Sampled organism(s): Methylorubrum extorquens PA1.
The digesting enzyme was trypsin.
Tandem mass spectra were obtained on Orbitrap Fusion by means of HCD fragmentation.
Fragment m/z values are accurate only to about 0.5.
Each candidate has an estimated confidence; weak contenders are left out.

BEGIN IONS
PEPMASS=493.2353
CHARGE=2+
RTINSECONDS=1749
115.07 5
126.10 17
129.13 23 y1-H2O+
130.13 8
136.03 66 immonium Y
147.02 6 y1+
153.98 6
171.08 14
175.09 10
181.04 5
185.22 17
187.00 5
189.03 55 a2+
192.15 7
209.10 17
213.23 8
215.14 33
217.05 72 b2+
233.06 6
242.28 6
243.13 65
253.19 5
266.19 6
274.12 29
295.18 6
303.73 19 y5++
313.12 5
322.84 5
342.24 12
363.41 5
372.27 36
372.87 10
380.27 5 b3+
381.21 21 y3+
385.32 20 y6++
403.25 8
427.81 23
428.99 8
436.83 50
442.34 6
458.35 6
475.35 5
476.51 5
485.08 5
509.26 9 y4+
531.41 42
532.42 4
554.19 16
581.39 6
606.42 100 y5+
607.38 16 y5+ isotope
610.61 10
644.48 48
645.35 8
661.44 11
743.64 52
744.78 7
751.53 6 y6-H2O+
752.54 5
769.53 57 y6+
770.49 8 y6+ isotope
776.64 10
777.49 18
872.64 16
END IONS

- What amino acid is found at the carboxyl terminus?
  Lysine (K).

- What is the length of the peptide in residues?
  Length: 8 residues.

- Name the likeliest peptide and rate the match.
  SEYPQSFK (firm)

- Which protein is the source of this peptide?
  Formate dehydrogenase (KEC54_25360, A0AAX3WHX1), residues 224 to 231 (shared; other genes: 2).

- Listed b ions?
  b2 and b3.

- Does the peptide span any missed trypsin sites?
  Missed cleavages: none.